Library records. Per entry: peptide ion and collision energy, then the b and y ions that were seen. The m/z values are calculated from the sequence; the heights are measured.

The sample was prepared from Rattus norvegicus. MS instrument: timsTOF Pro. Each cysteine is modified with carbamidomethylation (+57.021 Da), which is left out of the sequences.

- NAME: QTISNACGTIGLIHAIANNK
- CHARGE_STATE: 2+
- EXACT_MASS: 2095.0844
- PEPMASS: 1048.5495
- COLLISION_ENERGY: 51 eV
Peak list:
(261.156, 46) y2
(375.199, 61) y3
(446.236, 100) y4
(544.273, 29) b5
(559.320, 27) y5
(615.310, 85) b6
(630.357, 61) y6
(767.416, 52) y7
(775.340, 74) b7
(880.500, 25) y8
(1050.605, 45) y10
(1163.690, 73) y11
(1216.599, 40) b12
(1537.779, 13) b15
(1552.826, 46) y15
//

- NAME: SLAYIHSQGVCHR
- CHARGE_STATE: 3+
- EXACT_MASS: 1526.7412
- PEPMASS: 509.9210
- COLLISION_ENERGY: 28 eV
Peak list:
(272.160, 15) b3
(472.209, 13) y3
(490.728, 42) y8^2+
(547.270, 31) y9^2+
(571.277, 20) y4
(628.298, 17) y5
(628.801, 25) y10^2+
(664.320, 100) y11^2+
(677.322, 11) b12^2+
(720.862, 30) y12^2+
(756.357, 8) y6
(843.389, 34) y7
(980.448, 6) y8
(1093.532, 4) y9
//

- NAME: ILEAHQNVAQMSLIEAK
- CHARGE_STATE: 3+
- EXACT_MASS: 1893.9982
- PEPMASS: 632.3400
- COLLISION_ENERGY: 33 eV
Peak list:
(218.150, 41) y2
(227.175, 13) b2
(347.193, 52) y3
(356.218, 34) b3
(403.711, 54) b7^2+
(453.246, 70) b8^2+
(460.250, 48) y8^2+
(460.277, 85) y4
(488.764, 42) b9^2+
(545.302, 70) y10^2+
(552.793, 46) b10^2+
(564.314, 34) b5
(573.361, 38) y5
(660.393, 36) y6
(661.830, 51) b12^2+
(666.353, 48) y12^2+
(692.373, 36) b6
(734.882, 22) y13^2+
(770.401, 85) y14^2+
(791.433, 89) y7
(806.416, 61) b7
(834.922, 59) y15^2+
(839.435, 26) b15^2+
(891.464, 30) y16^2+
(905.484, 42) b8
(919.492, 45) y8
(976.521, 100) b9
(990.529, 39) y9
(1089.597, 26) y10
(1104.580, 20) b10
(1203.640, 11) y11
(1322.652, 5) b12
//

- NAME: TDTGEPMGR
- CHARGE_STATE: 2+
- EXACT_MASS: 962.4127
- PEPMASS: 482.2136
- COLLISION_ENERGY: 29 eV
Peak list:
(217.082, 20) b2
(232.140, 7) y2
(318.130, 11) b3
(363.181, 7) y3
(375.151, 6) b4
(460.234, 100) y4
(504.194, 5) b5
(589.276, 27) y5
(601.246, 3) b6
(646.298, 54) y6
(732.287, 1) b7
(747.345, 80) y7
(862.372, 15) y8
//

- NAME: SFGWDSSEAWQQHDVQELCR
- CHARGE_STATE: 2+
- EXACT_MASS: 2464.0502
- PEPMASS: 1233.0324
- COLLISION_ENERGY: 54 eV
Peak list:
(478.208, 54) b4
(577.276, 100) y4
(593.235, 12) b5
(705.335, 65) y5
(804.403, 35) y6
(896.342, 49) b8
(919.430, 28) y7
(1056.489, 29) y8
(1153.458, 92) b10
//

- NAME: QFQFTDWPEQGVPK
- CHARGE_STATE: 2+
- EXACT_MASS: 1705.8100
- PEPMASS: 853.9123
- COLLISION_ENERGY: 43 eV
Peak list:
(244.166, 73) y2
(276.134, 68) b2
(343.234, 53) y3
(400.255, 61) y4
(404.193, 100) b3
(528.314, 37) y5
(652.309, 52) b5
(657.357, 7) y6
(754.409, 92) y7
(767.336, 52) b6
(940.489, 57) y8
(1055.516, 39) y9
(1156.563, 46) y10
(1303.632, 28) y11
(1431.690, 32) y12
//

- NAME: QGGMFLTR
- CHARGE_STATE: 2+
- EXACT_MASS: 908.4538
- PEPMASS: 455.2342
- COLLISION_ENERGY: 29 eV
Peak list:
(276.167, 40) y2
(389.251, 59) y3
(521.218, 29) b5
(536.319, 100) y4
(634.302, 30) b6
(667.360, 30) y5
(724.381, 36) y6
(781.403, 58) y7
//

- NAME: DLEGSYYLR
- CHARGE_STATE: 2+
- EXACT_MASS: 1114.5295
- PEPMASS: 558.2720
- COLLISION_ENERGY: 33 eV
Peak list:
(288.203, 29) y2
(451.266, 57) y3
(614.330, 48) y4
(701.362, 30) y5
(758.383, 100) y6
(887.426, 56) y7
//

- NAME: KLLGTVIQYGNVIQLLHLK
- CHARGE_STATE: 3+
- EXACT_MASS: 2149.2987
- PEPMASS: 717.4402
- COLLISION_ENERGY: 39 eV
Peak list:
(260.197, 92) y2
(363.250, 67) b7^2+
(397.256, 87) y3
(510.340, 85) y4
(513.340, 40) b5
(612.408, 67) b6
(623.424, 51) y5
(649.385, 73) y11^2+
(725.492, 49) b7
(751.482, 63) y6
(820.990, 100) b15^2+
(853.551, 19) b8
(864.567, 41) y7
(1002.604, 44) b18^2+
(1016.614, 59) b9
(1073.635, 68) b10
(1077.678, 56) y9
(1134.699, 24) y10
(1187.678, 67) b11
(1286.747, 41) b12
(1425.821, 57) y12
//

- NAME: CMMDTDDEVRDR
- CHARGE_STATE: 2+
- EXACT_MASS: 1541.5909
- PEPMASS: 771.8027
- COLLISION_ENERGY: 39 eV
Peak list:
(290.146, 81) y2
(292.078, 100) b2
(538.146, 18) b4
(674.358, 19) y5
(754.220, 62) b6
(1005.460, 21) y8
(1120.487, 35) y9
(1251.527, 35) y10
//

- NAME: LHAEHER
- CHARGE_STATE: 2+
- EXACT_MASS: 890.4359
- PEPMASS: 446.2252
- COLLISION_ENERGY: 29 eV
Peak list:
(251.150, 18) b2
(322.187, 19) b3
(441.220, 21) y3
(451.230, 23) b4
(570.263, 46) y4
(641.300, 100) y5
(717.331, 18) b6
(778.359, 18) y6
//

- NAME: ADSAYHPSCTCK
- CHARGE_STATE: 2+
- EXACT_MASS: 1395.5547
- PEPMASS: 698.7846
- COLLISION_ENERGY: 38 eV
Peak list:
(274.103, 10) b3
(307.143, 8) y2
(345.140, 6) b4
(408.191, 8) y3
(508.204, 7) b5
(568.222, 6) y4
(645.263, 29) b6
(655.254, 12) y5
(742.315, 1) b7
(752.307, 100) y6
(829.348, 3) b8
(889.365, 26) y7
(989.378, 3) b9
(1052.429, 5) y8
(1090.426, 3) b10
(1123.466, 4) y9
(1210.498, 3) y10
(1250.457, 1) b11
(1325.525, 2) y11
//

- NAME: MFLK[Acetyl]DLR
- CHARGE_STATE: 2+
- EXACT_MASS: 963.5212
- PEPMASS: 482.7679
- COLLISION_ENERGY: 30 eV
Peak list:
(288.203, 100) y2
(403.230, 41) y3
(562.306, 72) b4
(573.336, 59) y4
(686.420, 17) y5
(833.488, 51) y6
//

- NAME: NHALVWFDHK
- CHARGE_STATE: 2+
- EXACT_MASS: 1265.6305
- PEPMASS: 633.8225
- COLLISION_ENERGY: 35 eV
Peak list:
(252.109, 100) b2
(284.172, 50) y2
(323.146, 39) b3
(436.230, 32) b4
(535.299, 37) b5
(546.267, 23) y4
(732.346, 40) y5
(831.415, 13) y6
(868.446, 34) b7
(944.499, 33) y7
(1015.536, 28) y8
//